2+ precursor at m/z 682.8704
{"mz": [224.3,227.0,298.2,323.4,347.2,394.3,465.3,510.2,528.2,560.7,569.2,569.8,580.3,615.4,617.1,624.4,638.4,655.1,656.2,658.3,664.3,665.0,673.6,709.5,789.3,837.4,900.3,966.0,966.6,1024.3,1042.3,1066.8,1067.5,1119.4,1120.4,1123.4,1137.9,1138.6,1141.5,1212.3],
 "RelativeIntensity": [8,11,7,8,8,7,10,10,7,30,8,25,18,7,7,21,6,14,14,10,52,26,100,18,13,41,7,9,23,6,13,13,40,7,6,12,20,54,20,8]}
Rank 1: LLATEQEDAAVAK[Label:13C(6)]
Match probability: 0.99
Alternatives: none
Mods: a heavy SILAC label on K13
Formula: C52[13C]6H99N15O22
Theoretical neutral mass: 1363.7290 Da
Cleavages seen: 10 of 12
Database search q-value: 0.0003
From protein: Ribosome-binding protein 1 (Rrbp1, Q99PL5)
Protein positions: 911-923
Organism: Mus musculus
Measured neutral mass: 1363.726 Da
Order not shown by the fragments: A12-K13
Marked peaks:
224.3: y2
227.0: b2
298.2: b3
323.4: y3
394.3: y4
465.3: y5
510.2: b5-H2O
528.2: b5
560.7: y11-H2O++
569.8: y11++
580.3: y6
638.4: b6-H2O
656.2: b6
673.6: precursor-H2O++
709.5: y7
837.4: y8
900.3: b8
966.6: y9
1024.3: b10-H2O
1042.3: b10
1067.5: y10
1123.4: b11-H2O
1138.6: y11
1141.5: b11

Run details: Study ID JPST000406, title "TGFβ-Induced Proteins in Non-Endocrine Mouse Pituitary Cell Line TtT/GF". Source organism: Mus musculus. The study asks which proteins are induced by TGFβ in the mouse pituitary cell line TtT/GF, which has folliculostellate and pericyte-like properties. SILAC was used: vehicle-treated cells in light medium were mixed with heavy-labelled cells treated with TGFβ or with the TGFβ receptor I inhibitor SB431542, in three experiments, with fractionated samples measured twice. Recorded for this sample: strain: TtT/GF; material: cultured cells; silac mix: vehicle (light) and TGFβ (heavy); fraction: fraction 2. Proteins were subjected to digestion with trypsin. Measured on LTQ Orbitrap. Low-resolution MS/MS; allow 0.5 m/z on fragment masses.